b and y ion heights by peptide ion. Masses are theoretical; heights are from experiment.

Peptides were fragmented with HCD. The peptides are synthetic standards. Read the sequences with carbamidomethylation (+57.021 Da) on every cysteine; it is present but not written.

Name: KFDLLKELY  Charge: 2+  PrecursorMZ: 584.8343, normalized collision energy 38
182.081  100.0% "y1"
276.171  20.0% "b2"
295.165  56.1% "y2"
391.198  35.5% "b3"
437.755  26.4% "b7++"
494.297  10.0% "b8++"
504.282  33.5% "b4"
552.303  59.9% "y4"
617.366  75.7% "b5"
665.387  21.0% "y5"
745.461  30.1% "b6"
778.471  9.5% "y6"
874.503  41.1% "b7"
893.498  15.7% "y7"
987.587  10.5% "b8"
1040.566  12.5% "y8"

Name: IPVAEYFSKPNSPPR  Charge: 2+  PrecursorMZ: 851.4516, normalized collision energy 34
175.119  28.3% "y1"
211.144  40.2% "b2"
272.172  5.3% "y2"
310.213  15.4% "b3"
369.224  25.7% "y3"
381.250  17.2% "b4"
456.257  7.3% "y4"
510.292  17.1% "b5"
570.299  7.5% "y5"
596.809  6.2% "y10++"
667.343  100.0% "b12++"
667.352  100.0% "y6"
673.356  9.5% "b6"
696.849  21.5% "y12++"
746.383  12.4% "y13++"
794.910  55.4% "y14++"
882.479  50.1% "y8"
1029.548  59.1% "y9"
1192.611  57.7% "y10"
1321.654  30.0% "y11"
1392.691  43.5% "y12"
1491.759  20.8% "y13"
1588.812  6.3% "y14"

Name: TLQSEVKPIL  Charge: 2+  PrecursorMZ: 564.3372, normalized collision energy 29
132.102  29.5% "y1"
215.139  82.3% "b2"
245.186  4.5% "y2"
342.239  45.3% "y3"
343.198  24.7% "b3"
393.242  1.6% "y7++"
430.230  4.1% "b4"
442.248  4.5% "b8++"
457.271  31.8% "y8++"
470.334  49.3% "y4"
498.790  2.2% "b9++"
513.813  4.1% "y9++"
559.272  7.3% "b5"
569.402  28.4% "y5"
658.341  8.6% "b6"
698.445  20.6% "y6"
785.477  100.0% "y7"
883.488  4.5% "b8"
913.535  72.4% "y8"
996.572  11.0% "b9"
1026.619  2.2% "y9"

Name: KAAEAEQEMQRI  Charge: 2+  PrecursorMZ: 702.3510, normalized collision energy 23
200.139  31.1% "b2"
271.176  26.7% "b3"
288.203  22.8% "y2"
400.219  31.5% "b4"
416.262  20.4% "y3"
471.256  43.9% "b5"
547.302  39.6% "y4"
600.299  30.6% "b6"
636.804  100.0% "b11++"
676.345  34.2% "y5"
728.357  16.5% "b7"
804.403  49.3% "y6"
857.400  24.5% "b8"
933.446  44.8% "y7"
988.440  24.8% "b9"
1004.483  72.9% "y8"
1133.526  23.0% "y9"
1204.563  68.8% "y10"
1275.600  53.5% "y11"

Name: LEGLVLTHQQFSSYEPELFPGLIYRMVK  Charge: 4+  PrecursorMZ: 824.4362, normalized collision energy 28
147.113  11.1% "y1"
243.134  70.0% "b2"
246.181  3.2% "y2"
300.155  50.8% "b3"
413.239  10.3% "b4"
512.308  6.0% "b5"
521.630  8.2% "y13+++"
533.323  3.9% "y4"
538.818  54.4% "y9++"
612.352  16.9% "y10++"
633.846  2.2% "b11++"
668.894  7.6% "y11++"
696.386  9.9% "y5"
733.415  5.1% "y12++"
781.942  63.9% "y13++"
802.409  2.9% "b14++"
809.470  9.9% "y6"
846.463  9.0% "y14++"
857.102  2.4% "y21+++"
866.931  5.6% "b15++"
890.784  4.3% "y22+++"
915.457  4.4% "b16++"
927.995  8.0% "y15++"
928.479  12.2% "y23+++"
961.502  12.2% "y24+++"
971.511  8.6% "y16++"
973.508  2.5% "b25+++"
979.576  9.4% "y8"
979.978  3.7% "b17++"
1015.027  15.2% "y17++"
1018.204  15.7% "y26+++"
1061.218  4.4% "y27+++"
1076.629  100.0% "y9"
1088.561  7.6% "y18++"
1119.616  4.3% "b10"
1152.590  4.1% "y19++"
1216.620  3.8% "y20++"
1223.697  19.7% "y10"
1266.684  3.1% "b11"
1285.149  3.1% "y21++"
1335.673  4.6% "y22++"
1336.781  8.3% "y11"
1465.824  2.4% "y12"
1562.876  13.3% "y13"
1732.854  3.0% "b15"

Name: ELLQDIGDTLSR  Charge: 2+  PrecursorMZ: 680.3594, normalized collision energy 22
175.119  3.6% "y1"
243.134  34.6% "b2"
262.151  10.1% "y2"
356.218  14.7% "b3"
375.235  4.3% "y3"
476.283  9.6% "y4"
484.277  9.7% "b4"
502.754  16.8% "y9++"
559.296  47.9% "y10++"
591.310  11.0% "y5"
599.304  13.0% "b5"
615.838  3.1% "y11++"
648.331  100.0% "y6"
712.388  12.4% "b6"
761.415  28.7% "y7"
769.409  2.4% "b7"
876.442  56.6% "y8"
884.436  1.7% "b8"
985.484  1.1% "b9"
1004.501  41.3% "y9"
1098.568  1.4% "b10"
1117.585  17.1% "y10"
1185.600  0.9% "b11"
1230.669  0.8% "y11"